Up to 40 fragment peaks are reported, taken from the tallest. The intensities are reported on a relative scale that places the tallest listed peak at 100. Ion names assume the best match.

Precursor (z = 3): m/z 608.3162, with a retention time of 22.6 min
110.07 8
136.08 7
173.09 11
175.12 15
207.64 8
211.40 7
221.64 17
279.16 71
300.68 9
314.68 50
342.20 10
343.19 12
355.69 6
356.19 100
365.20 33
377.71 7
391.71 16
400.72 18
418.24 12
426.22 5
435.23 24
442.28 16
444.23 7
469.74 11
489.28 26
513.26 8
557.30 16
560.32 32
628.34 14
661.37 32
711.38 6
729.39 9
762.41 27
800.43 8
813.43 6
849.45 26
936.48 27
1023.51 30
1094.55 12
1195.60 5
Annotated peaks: y1+ at 175.12, y4+ at 418.24, y5+ at 489.28, y6+ at 560.32, y7+ at 661.37, y8+ at 762.41, y9+ at 849.45, y10+ at 936.48, y11+ at 1023.51, y12+ at 1094.55, y13+ at 1195.60, b1+ at 442.28, b1++ at 221.64, b2+ at 557.30, b2++ at 279.16, b3+ at 628.34, b3++ at 314.68, b4+ at 729.39, b4++ at 365.20, b5+ at 800.43, b5++ at 400.72, b6++ at 444.23, b4-H2O+ at 711.38, b4-H2O++ at 356.19, b5-H2O++ at 391.71, b6-H2O++ at 435.23, internal-AT at 173.09, imm(H) at 110.07
Matches:
#1 [TMTpro]-HDATASSSTTAAATAR - 99%
PTMs: a TMTpro tag on the N-terminus
Elemental formula: C67[13C]7H124N22[15N]2O29
Theoretical neutral mass: 1821.9142 Da
Mass error: +6.9 ppm
Bond coverage: 13 of 15
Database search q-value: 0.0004
Protein: Protein bassoon (Bsn, O88737)
Organism: Mus musculus
Precursor neutral mass: 1821.927 Da

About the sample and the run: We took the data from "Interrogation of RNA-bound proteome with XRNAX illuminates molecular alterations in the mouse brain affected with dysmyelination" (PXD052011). organism=Mus musculus. Sample conditions: material: whole brain. The sample was digested using trypsin. Tandem mass spectra were obtained on Q Exactive HF-X by means of HCD fragmentation.